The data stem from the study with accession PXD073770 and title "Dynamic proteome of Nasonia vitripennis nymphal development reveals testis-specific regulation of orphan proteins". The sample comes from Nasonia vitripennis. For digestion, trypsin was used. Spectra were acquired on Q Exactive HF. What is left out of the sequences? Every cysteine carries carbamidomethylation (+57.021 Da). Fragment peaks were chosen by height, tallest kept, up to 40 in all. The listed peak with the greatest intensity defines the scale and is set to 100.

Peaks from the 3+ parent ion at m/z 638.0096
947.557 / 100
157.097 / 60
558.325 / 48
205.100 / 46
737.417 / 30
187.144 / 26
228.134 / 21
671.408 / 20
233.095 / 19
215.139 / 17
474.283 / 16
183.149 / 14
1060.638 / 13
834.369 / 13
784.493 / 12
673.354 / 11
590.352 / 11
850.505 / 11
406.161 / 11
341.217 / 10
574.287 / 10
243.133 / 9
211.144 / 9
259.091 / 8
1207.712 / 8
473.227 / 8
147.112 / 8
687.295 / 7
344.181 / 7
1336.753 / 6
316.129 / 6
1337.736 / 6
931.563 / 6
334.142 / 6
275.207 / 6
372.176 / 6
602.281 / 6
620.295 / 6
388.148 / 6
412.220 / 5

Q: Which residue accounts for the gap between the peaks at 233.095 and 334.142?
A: Measured gap 101.047 versus residue mass 101.048: a match to threonine (T).

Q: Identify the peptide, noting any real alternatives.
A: {"TMTLEEFLPIFSEVKK": "99%"}

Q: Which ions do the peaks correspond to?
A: 147.112 -> y1, 183.149 -> internal LP-28, 187.144 -> internal TL-28, 205.100 -> a2, 211.144 -> internal LP, 215.139 -> internal TL, 233.095 -> b2, 243.133 -> internal LE, 259.091 -> internal EE, 275.207 -> y2, 316.129 -> b3-18, 334.142 -> b3, 344.181 -> internal TLE, 372.176 -> internal LEE, 388.148 -> internal EEF-18, 406.161 -> internal EEF, 473.227 -> internal TLEE, 474.283 -> y8^2, 574.287 -> internal PIFSE, 590.352 -> y5, 673.354 -> internal PIFSEV, 687.295 -> b6-18, 737.417 -> y6, 834.369 -> b7-18, 850.505 -> y7, 947.557 -> y8, 1060.638 -> y9, 1207.712 -> y10, 1336.753 -> y11
Likely co-fragmented peptide: LNIIEVGGPSFLLPSVQK, charge 3, m/z 637.70; its peaks: 228.134 -> b2, 341.217 -> b3, 558.325 -> y5, 671.408 -> y6, 784.493 -> y7, 931.563 -> y8